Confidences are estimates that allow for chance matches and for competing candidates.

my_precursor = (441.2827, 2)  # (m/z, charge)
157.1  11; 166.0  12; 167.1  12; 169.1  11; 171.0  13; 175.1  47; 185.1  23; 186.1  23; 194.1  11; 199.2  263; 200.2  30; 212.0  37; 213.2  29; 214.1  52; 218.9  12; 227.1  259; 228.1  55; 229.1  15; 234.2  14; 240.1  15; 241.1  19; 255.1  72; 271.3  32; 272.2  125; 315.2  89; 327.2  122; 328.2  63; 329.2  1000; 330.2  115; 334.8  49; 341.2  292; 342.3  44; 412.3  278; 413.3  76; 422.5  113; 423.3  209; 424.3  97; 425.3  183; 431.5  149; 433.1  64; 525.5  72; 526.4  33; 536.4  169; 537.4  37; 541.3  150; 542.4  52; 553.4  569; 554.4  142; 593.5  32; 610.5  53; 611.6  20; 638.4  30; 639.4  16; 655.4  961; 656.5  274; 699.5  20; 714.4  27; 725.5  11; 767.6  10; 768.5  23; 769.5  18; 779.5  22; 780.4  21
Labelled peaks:
175.1  y1
272.2  y2
329.2  y3
541.3  y5
271.3  y5++
655.4  y6
768.5  y7
227.1  b2
341.2  b3
553.4  b5
610.5  b6
255.1  y2-NH3
425.3  y4-NH3
638.4  y6-NH3
423.3  b4-NH3
536.4  b5-NH3
199.2  a2
412.3  a4
537.4  b5-NH3 iso1
542.4  y5 iso1
554.4  b5 iso1
611.6  b6 iso1
639.4  y6-NH3 iso1
656.5  y6 iso1
Peptide: LLNVLGPR
Probability correct: 99%
Modified residues: none
Calculated monoisotopic mass: 880.5494 Da
Precursor error: +1.6 ppm
Matched intensity: 76%
Bond coverage: 6 of 7
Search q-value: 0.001
Measured neutral mass: 880.551 Da

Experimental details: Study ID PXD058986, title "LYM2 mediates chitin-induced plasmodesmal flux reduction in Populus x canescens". This one is from Populus tremula x Populus alba. Experimental condition: strain: INRA 717-1B4; material: leaf; extract: chitin bead affinity pull-down, SDS-PAGE gel slice in-gel tryptic digest. Protease for the digest: trypsin. Instrument: LTQ Orbitrap Velos. Low-resolution MS/MS; allow 0.5 m/z on fragment masses.